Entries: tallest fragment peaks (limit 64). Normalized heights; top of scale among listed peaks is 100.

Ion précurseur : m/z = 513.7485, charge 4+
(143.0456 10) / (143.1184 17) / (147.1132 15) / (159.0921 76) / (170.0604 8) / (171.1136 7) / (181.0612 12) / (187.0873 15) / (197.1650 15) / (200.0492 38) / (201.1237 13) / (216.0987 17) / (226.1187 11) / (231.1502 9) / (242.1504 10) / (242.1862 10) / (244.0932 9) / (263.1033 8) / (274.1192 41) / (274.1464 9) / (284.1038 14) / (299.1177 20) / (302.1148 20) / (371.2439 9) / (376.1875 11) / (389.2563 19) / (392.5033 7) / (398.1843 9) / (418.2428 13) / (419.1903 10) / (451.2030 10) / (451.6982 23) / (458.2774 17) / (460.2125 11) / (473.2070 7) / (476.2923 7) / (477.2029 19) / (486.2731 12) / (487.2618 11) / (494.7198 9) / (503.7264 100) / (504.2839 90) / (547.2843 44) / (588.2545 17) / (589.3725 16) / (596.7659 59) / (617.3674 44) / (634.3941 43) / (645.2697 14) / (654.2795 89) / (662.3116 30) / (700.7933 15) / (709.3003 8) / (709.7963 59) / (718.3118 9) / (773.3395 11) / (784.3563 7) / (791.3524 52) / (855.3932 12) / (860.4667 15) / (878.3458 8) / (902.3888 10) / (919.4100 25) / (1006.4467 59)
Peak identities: 147.11 y1, 159.09 imm W, 216.10 internal SQ, 242.15 internal LQ, 242.19 b2, 244.09 internal QD, 263.10 internal FD, 274.12 internal WS, 274.15 y4²⁺, 302.11 internal DW, 371.24 b3-H2O, 376.19 internal IFD, 389.26 b3, 398.18 y9³⁺, 418.24 y3, 451.20 y7-H2O²⁺, 451.70 y7-NH3²⁺, 460.21 y7²⁺, 486.27 b4-H2O, 487.26 b4-NH3, 494.72 y8-H2O²⁺, 503.73 y8²⁺, 504.28 b4, 547.28 y4, 588.25 y9-NH3²⁺, 589.37 a5, 596.77 y9²⁺, 617.37 b5, 645.27 y10-H2O²⁺, 654.28 y10²⁺, 662.31 y5, 709.30 y11-H2O²⁺, 709.80 y11-NH3²⁺, 718.31 y11²⁺, 773.34 y6-H2O, 791.35 y6, 902.39 y7-NH3, 919.41 y7, 1006.45 y8
Putative peptide: KIFDLQDWSQEDERDK
Estimated probability: 0.99
Mods: none; Bond coverage: 13 of 15; Protein: Succinate--CoA ligase [ADP-forming] subunit beta, mitochondrial (Sucla2, Q9Z2I9); Residues: 287-302; Observed mass: 2050.965 Da

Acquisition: Sample organism: Mus musculus. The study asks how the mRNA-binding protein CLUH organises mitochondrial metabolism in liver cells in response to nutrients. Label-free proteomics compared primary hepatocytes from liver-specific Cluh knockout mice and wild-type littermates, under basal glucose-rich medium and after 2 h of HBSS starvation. The sample: material: primary hepatocytes; genotype: liver-specific Cluh knockout. Proteolytic enzyme: trypsin. For these measurements the instrument was Q Exactive and fragmentation was done by HCD.